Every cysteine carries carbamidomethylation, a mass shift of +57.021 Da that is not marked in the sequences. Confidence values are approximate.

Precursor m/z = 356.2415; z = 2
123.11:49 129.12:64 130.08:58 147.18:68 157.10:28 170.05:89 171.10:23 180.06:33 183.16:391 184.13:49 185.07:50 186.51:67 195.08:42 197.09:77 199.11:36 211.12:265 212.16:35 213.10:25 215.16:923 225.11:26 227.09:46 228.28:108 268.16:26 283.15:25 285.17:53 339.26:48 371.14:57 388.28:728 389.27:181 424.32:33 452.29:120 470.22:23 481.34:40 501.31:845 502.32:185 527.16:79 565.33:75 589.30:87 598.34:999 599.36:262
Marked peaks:
- y1 +K, 147.18
- y4 +GAI, 388.28
- y5 +I, 501.31
- y6 +P, 598.34
- b2 +LP, 211.12
- b5 +IGA, 452.29
- b6 +I, 565.33
- y1-H2O, 129.12
- a2, 183.16
- y4+i, 389.27
- y5+i, 502.32
- y6+i, 599.36
Peptide candidates:
1) LPIGAIK - 95%
Mods: none
Calculated mass: 710.4691 Da
Intensity explained: 65%
Bond coverage: 5 of 6
Measured neutral mass: 710.468 Da

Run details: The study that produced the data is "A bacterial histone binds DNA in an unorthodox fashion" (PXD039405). Recorded for this sample: organism: Bdellovibrio bacteriovorus; material: cells; extract: sucrose gradient top fraction (soluble cytosolic proteins); method: LTQ Orbitrap Velos, CID, 120 min stepped gradient. Protein digestion was performed with trypsin. Fragmentation method: CID. Fragment masses are of low resolution, good to about 0.5 m/z.